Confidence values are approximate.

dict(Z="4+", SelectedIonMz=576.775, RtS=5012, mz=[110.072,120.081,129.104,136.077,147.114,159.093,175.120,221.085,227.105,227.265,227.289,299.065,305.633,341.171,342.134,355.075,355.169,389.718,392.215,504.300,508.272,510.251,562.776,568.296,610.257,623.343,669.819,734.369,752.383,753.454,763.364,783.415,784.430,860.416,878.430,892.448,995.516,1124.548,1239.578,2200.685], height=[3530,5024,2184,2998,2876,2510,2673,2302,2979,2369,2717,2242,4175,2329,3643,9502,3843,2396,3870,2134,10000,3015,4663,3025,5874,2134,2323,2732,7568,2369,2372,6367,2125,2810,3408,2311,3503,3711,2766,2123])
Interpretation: [Carbamidomethyl]-HMFHVAWVDPEDPYKGYR (less likely, 15%); else H[Carbamidomethyl]MFHVAWVDPEDPYKGYR (less likely, 10%); else HMFH[Carbamidomethyl]VAWVDPEDPYKGYR (less likely, 10%)
The peaks do not settle the modification site.
Ions assigned under the best match: 175.120 -> y1; 783.415 -> y6; 392.215 -> y6²⁺; 1124.548 -> y9; 562.776 -> y9²⁺; 1239.578 -> y10; 669.819 -> y11²⁺; 610.257 -> b4; 305.633 -> b4²⁺; 355.169 -> b5²⁺; 342.134 -> internal DPE; 110.072 -> imm. H; 120.081 -> imm. F; 136.077 -> imm. Y; 159.093 -> imm. W

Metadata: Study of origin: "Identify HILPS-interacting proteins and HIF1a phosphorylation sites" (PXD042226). The sample analysed here came from Homo sapiens. Sample conditions: material: RNA pull-down eluate; treatment: bait: biotinylated antisense HILPS RNA (control). Protease: trypsin. Setup: Q Exactive, HCD.